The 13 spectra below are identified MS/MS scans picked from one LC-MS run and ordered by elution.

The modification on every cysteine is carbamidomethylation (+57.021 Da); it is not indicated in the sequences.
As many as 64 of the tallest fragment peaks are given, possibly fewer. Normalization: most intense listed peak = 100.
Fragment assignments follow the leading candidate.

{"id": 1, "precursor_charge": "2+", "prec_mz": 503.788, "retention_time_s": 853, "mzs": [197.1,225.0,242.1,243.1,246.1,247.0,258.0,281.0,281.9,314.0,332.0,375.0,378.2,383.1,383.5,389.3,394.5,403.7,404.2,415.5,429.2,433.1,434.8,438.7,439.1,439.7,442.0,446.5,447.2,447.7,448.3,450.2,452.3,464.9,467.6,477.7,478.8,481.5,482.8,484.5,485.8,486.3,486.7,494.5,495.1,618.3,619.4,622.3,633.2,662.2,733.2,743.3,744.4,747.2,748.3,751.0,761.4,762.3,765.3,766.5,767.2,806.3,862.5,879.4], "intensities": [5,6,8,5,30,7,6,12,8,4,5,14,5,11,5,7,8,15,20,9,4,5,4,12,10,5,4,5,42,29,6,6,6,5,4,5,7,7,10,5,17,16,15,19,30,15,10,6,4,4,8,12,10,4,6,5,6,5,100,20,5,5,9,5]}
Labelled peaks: 225.0 (b2-NH3+); 242.1 (b2+); 246.1 (y2+); 375.0 (y3+); 383.1 (y6++); 389.3 (b3+); 447.2 (y7++); 486.3 (b4-H2O+ or y4-NH3+); 618.3 (y5+); 743.3 (b6-H2O+); 747.2 (y6-H2O+); 748.3 (y6-NH3+); 761.4 (b6+); 765.3 (y6+); 766.5 (y6+ iso1)
Best hit: IKFDKEAR
Confidence in the match: 98%
Modified residues: none
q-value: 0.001
Source protein: PRIT domain-containing protein (A0AAU7BBB6)
Protein positions: 986-993

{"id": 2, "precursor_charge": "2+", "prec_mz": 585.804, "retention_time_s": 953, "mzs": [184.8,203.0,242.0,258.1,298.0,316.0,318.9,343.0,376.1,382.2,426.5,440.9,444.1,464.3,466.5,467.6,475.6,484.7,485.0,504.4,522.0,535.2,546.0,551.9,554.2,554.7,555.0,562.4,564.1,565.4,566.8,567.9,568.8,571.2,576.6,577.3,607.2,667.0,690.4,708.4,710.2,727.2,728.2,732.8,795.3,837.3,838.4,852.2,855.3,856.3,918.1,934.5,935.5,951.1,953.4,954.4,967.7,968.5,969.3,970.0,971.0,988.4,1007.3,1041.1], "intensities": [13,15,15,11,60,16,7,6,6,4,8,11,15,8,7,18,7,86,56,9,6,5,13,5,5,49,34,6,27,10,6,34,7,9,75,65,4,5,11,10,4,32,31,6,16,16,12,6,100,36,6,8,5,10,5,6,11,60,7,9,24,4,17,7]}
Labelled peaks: 184.8 (b2-H2O+); 203.0 (b2+); 298.0 (b3-H2O+); 316.0 (b3+); 376.1 (y4+); 444.1 (b4+); 484.7 (y9++); 535.2 (y10++); 564.1 (y6+); 576.6 (parent-H2O++); 607.2 (b5+); 710.2 (y7-NH3+); 727.2 (y7+); 795.3 (b7+); 837.3 (y8-H2O+); 852.2 (b8+); 855.3 (y8+); 856.3 (y8+ iso1); 953.4 (b9+); 968.5 (y9+); 969.3 (y9+ iso1); 1007.3 (b10-NH3+)
Best hit: TTIQYTSGTAK
Confidence in the match: 99%
Modified residues: none
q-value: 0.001
Source protein: PRIT domain-containing protein (A0AAU7BBB6)
Protein positions: 2881-2891

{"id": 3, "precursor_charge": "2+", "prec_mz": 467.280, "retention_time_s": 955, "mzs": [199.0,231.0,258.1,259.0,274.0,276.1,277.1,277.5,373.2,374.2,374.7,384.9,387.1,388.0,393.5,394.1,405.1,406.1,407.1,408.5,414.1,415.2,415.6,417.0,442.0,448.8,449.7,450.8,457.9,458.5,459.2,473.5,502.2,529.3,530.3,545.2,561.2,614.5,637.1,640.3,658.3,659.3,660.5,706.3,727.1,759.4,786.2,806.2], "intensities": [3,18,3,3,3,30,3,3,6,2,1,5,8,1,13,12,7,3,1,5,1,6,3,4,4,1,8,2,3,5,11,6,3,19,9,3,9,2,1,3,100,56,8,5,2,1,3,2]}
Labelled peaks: 258.1 (b2-H2O+); 274.0 (y2+); 276.1 (b2+); 373.2 (y3+); 374.2 (y3+ iso1); 387.1 (b3-H2O+); 388.0 (b3-H2O+ iso1); 393.5 (y7++); 405.1 (b3+); 459.2 (parent-NH3++); 529.3 (y5+); 561.2 (b5+); 640.3 (y6-H2O+); 658.3 (y6+); 659.3 (y6+ iso1)
Best hit: FKEGVVVR
Confidence in the match: 99%
Modified residues: none
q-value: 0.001
Source protein: Galectin (A0AAU7BBU7)
Protein positions: 64-71

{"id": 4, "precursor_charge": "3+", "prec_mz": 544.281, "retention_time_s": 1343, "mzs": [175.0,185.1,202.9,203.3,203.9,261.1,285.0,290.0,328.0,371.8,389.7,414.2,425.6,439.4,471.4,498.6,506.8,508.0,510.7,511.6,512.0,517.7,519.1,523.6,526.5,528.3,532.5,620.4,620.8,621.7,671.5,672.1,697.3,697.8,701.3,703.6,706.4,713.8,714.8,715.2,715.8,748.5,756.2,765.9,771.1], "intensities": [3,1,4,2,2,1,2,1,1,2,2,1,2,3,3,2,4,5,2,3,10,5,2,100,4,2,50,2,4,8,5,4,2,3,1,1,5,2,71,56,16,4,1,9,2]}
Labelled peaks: 508.0 (y9++); 523.6 (b10++); 620.8 (y11++); 671.5 (y12++); 714.8 (y13++); 765.9 (y14++)
Best hit: TTSTPEITVDGERPK
Confidence in the match: 90%
Modified residues: none
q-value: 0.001
Source protein: PRIT domain-containing protein (A0AAU7BBB6)

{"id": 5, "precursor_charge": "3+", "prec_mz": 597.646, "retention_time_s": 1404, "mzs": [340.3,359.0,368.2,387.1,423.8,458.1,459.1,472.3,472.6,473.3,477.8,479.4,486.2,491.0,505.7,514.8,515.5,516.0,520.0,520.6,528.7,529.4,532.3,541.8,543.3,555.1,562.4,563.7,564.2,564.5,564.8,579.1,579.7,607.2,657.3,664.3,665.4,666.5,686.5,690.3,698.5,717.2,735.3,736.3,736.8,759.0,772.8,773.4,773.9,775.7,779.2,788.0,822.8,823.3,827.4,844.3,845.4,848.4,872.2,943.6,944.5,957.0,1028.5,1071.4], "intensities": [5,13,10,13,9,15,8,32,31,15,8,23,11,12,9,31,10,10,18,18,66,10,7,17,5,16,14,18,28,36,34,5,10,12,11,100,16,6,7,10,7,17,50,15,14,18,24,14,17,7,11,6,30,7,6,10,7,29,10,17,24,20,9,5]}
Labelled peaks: 368.2 (y7++); 472.3 (b9++); 479.4 (y4+); 528.7 (b10++); 564.5 (b11++); 607.2 (y5+); 657.3 (b13++ or b6-NH3+); 664.3 (y6+); 665.4 (y6+ iso1); 698.5 (b14-H2O++); 735.3 (y7+); 736.3 (y7+ iso1); 773.4 (b7+); 822.8 (b16++); 827.4 (b8-NH3+); 844.3 (b8+); 848.4 (y8+); 943.6 (b9+)
Best hit: VM(+15.99)SSRPVAVIAGQTCAK
Confidence in the match: 99%
Modified residues: oxidation on M2
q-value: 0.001
Source protein: PRIT domain-containing protein (A0AAU7BBB6)
Protein positions: 2176-2192

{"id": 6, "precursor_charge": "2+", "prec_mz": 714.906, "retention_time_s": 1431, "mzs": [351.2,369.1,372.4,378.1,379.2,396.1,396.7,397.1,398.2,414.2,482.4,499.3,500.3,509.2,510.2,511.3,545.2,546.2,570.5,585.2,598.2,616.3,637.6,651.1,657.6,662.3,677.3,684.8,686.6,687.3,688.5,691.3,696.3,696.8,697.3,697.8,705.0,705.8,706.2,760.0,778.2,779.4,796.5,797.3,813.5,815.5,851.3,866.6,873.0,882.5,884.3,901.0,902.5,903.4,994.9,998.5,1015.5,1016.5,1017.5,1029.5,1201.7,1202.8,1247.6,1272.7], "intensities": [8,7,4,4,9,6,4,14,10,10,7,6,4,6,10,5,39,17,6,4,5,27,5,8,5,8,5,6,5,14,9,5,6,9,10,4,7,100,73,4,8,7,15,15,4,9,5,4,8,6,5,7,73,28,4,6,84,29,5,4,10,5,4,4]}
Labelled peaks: 396.1 (b4-H2O+); 397.1 (b4-NH3+); 414.2 (b4+); 509.2 (b5-H2O+); 510.2 (b5-NH3+); 511.3 (b5-NH3+ iso1); 545.2 (y5+); 546.2 (y5+ iso1); 616.3 (y6+); 651.1 (y13++); 687.3 (y7+); 705.8 (parent-H2O++); 796.5 (b8-NH3+); 813.5 (b8+); 815.5 (y8+); 902.5 (y9+); 903.4 (y9+ iso1); 998.5 (y10-NH3+); 1015.5 (y10+); 1016.5 (y10+ iso1); 1201.7 (y12+); 1202.8 (y12+ iso1)
Best hit: QVSVISQAAPTTVK
Confidence in the match: 99%
Modified residues: none
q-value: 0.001
Source protein: PRIT domain-containing protein (A0AAU7BBB6)
Protein positions: 218-231

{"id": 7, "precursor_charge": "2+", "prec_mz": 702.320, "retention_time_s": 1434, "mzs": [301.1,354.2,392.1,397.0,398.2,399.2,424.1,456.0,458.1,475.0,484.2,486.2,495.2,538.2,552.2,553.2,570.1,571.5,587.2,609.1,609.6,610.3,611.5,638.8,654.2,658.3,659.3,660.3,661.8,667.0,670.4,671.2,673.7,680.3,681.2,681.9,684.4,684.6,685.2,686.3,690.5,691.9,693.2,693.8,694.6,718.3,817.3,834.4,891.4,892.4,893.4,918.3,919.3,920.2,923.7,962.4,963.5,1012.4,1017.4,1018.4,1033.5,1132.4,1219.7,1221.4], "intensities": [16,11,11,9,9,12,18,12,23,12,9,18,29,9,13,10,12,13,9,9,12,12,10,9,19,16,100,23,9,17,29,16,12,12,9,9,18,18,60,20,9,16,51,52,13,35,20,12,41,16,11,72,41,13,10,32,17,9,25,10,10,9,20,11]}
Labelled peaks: 458.1 (a5+); 484.2 (y4+); 486.2 (b5+); 587.2 (b6+); 610.3 (y11++); 659.3 (y12++); 693.2 (parent-H2O++); 718.3 (y6+); 817.3 (y7+); 918.3 (y8+); 919.3 (y8+ iso1); 1017.4 (y9+); 1018.4 (y9+ iso1); 1132.4 (y10+); 1219.7 (y11+)
Best hit: SPSDVTVM(+15.99)SSSYK
Confidence in the match: 99%
Modified residues: oxidation on M8
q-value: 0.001
Source protein: PRIT domain-containing protein (A0AAU7BBB6)
Protein positions: 172-184

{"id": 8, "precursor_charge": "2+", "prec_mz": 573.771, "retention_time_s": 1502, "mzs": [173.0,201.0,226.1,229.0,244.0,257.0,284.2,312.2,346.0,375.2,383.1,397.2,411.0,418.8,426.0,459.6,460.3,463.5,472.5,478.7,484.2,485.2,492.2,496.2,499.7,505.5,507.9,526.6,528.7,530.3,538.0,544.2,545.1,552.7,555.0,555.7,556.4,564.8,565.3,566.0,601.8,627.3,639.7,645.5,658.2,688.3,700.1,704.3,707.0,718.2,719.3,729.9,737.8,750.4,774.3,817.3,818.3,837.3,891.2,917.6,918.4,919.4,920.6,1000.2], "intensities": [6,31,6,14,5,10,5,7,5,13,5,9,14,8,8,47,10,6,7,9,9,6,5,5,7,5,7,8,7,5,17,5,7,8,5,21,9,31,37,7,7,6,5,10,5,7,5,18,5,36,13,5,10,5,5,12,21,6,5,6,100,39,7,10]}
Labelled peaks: 201.0 (a2+); 229.0 (b2+); 312.2 (b3-H2O+); 397.2 (y3+); 411.0 (b4-H2O+); 459.6 (y8++); 484.2 (y4+); 564.8 (parent-H2O++); 700.1 (y6-H2O+); 718.2 (y6+); 719.3 (y6+ iso1); 750.4 (b7+); 817.3 (y7+); 837.3 (b8+); 918.4 (y8+); 919.4 (y8+ iso1)
Best hit: DITVM(+15.99)SSSYK
Confidence in the match: 99%
Modified residues: oxidation on M5
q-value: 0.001
Source protein: PRIT domain-containing protein (A0AAU7BBB6)

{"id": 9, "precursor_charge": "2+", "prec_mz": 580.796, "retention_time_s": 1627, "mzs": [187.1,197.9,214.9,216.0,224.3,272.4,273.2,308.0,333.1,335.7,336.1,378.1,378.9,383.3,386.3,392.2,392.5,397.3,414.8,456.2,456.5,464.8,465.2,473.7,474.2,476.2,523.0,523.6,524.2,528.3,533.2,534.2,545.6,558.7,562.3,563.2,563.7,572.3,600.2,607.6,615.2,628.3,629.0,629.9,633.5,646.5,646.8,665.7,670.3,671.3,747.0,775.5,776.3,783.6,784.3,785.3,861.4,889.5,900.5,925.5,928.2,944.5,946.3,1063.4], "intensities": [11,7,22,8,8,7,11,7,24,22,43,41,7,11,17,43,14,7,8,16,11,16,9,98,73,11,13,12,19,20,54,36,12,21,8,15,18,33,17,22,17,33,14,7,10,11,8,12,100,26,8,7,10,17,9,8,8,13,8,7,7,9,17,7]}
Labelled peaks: 187.1 (a2+); 214.9 (b2+); 272.4 (y2+); 336.1 (y5++); 378.1 (b3+); 386.3 (y3+); 392.2 (y6++); 473.7 (y7++); 533.2 (y4+); 628.3 (b5+); 670.3 (y5+); 671.3 (y5+ iso1); 775.5 (b6+); 783.6 (y6+); 889.5 (b7+); 946.3 (y7+)
Best hit: DVYLHFNPR
Confidence in the match: 99%
Modified residues: none
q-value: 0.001
Source protein: Galectin (A0AAU7BBU7)
Protein positions: 55-63

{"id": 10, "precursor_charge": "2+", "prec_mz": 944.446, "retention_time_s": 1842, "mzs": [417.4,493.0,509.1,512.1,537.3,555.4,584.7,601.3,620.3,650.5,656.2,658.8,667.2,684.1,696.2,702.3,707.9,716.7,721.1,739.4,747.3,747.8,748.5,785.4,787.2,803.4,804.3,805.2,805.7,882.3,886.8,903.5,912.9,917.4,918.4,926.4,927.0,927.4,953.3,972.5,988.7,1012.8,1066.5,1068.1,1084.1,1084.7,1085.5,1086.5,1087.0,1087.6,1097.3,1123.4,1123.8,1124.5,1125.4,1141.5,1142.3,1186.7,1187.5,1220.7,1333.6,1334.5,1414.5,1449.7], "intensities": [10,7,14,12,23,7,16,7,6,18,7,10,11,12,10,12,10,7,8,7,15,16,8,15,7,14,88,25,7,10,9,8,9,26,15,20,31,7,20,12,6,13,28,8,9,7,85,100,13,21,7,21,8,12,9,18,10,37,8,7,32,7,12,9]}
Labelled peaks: 537.3 (b4-H2O+); 555.4 (b4+); 702.3 (b5+); 716.7 (y13++); 747.3 (y6+); 785.4 (b6-H2O+); 803.4 (b6+); 804.3 (y7+); 805.2 (y7+ iso1); 882.3 (b7-H2O+); 917.4 (y8+); 918.4 (y8+ iso1); 953.3 (b8-H2O+); 988.7 (y9+); 1066.5 (b9-H2O+); 1084.7 (b9+); 1085.5 (y10+); 1123.4 (b10-H2O+); 1141.5 (b10+); 1142.3 (b10+ iso1); 1186.7 (y11+); 1187.5 (y11+ iso1); 1220.7 (b11-H2O+); 1333.6 (y12+); 1334.5 (y12+ iso1); 1449.7 (b13+)
Best hit: EYYVM(+15.99)TPALGPPNEYK
Confidence in the match: 99%
Modified residues: oxidation on M5
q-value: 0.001
Source protein: PRIT domain-containing protein (A0AAU7BBB6)
Protein positions: 202-217

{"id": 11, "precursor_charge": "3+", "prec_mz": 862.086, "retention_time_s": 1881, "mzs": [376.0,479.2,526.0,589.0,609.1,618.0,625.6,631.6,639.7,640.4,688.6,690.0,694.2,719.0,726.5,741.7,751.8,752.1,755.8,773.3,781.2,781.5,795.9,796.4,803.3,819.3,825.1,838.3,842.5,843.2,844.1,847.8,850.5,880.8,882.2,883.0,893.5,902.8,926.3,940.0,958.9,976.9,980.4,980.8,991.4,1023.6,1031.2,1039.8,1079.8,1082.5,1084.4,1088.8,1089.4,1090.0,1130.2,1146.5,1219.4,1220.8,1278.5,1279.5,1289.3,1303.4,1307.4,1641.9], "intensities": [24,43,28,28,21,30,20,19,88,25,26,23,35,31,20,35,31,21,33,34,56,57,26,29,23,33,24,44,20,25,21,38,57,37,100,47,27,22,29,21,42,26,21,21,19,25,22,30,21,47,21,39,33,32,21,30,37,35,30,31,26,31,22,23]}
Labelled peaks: 376.0 (b3+); 479.2 (y4+); 639.7 (y12++); 694.2 (y6+); 751.8 (b14++); 781.5 (y7+); 843.2 (b16-H2O++); 882.2 (y8+); 883.0 (y8+ iso1); 893.5 (b17-H2O++); 902.8 (b17++); 980.4 (b19-H2O++); 1082.5 (y10+); 1088.8 (b21++); 1219.4 (y23++ or b23++); 1278.5 (y12+)
Best hit: M(+15.99)EVLVTGTEDNTPVSITSSQANFK
Confidence in the match: 90%
Modified residues: oxidation on M1
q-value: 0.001
Source protein: PRIT domain-containing protein (A0AAU7BBB6)
Protein positions: 2668-2691

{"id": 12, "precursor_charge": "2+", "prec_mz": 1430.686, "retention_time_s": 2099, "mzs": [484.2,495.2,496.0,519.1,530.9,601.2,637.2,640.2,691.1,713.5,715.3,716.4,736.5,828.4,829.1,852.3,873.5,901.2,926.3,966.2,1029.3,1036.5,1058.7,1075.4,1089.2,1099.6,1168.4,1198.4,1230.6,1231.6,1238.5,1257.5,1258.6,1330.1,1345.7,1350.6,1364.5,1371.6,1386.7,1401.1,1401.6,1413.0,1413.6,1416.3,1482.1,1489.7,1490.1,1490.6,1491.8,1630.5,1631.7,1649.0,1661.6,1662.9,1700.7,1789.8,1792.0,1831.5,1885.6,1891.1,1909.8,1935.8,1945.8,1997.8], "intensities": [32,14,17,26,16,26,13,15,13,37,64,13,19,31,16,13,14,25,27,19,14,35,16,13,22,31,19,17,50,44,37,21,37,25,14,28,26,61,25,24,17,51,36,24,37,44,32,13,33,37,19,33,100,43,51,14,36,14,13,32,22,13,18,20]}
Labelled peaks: 519.1 (y5+); 601.2 (y6-NH3+); 715.3 (y7+); 716.4 (y7+ iso1); 736.5 (y15-H2O++); 828.4 (y8+); 1099.6 (y11+); 1230.6 (y12+); 1231.6 (y12+ iso1); 1238.5 (b12-H2O+); 1330.1 (y26++); 1345.7 (y13+); 1371.6 (b13+); 1489.7 (y15+); 1630.5 (b16+); 1661.6 (y17+); 1789.8 (y18+); 1935.8 (y19-NH3+)
Best hit: SDITVMSSSYKGDSGDMSAILPVDSLGK
Confidence in the match: 90%
Modified residues: none
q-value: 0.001
Source protein: PRIT domain-containing protein (A0AAU7BBB6)
Protein positions: 2076-2103

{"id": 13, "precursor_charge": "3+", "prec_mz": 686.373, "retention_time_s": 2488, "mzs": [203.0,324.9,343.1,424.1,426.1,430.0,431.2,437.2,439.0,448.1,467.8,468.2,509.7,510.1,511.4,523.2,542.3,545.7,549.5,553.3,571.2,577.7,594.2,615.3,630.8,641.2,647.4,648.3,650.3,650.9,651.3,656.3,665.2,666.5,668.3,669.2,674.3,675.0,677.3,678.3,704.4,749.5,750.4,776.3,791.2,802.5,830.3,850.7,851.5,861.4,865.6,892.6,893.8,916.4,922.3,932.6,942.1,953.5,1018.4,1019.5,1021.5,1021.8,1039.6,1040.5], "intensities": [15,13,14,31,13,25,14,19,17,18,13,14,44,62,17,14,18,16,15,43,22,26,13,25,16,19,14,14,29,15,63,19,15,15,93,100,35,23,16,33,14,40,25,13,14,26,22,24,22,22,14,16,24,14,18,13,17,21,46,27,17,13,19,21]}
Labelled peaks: 437.2 (y3+); 510.1 (y9++); 553.3 (y10++); 650.3 (y5+); 678.3 (y12++); 704.4 (b13++); 749.5 (y6+); 850.7 (y7+); 865.6 (b7+); 892.6 (b16++); 942.1 (b17++); 1018.4 (y9+); 1019.5 (y9+ iso1); 1039.6 (b9+)
Best hit: QFIVITYSSPATVNVYVR
Confidence in the match: 90%
Modified residues: none
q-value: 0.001
Source protein: PRIT domain-containing protein (A0AAU7BBB6)
Protein positions: 2765-2782

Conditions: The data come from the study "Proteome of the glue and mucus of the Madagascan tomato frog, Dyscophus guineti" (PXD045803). Species: Dyscophus guineti. Secretions in water, C8 Sep-Pak cleanup, lyophilised, urea/DTT lysis, reduction, alkylation, trypsin digest, C18 desalting; nano-LC C18 PepMap gradient on Ultimate 3000 with Q Exactive Orbitrap, label-free DDA. Experimental condition: time: adult. Proteins were digested with trypsin. The instrument in this experiment was Q Exactive. Low-resolution MS/MS; allow 0.5 m/z on fragment masses.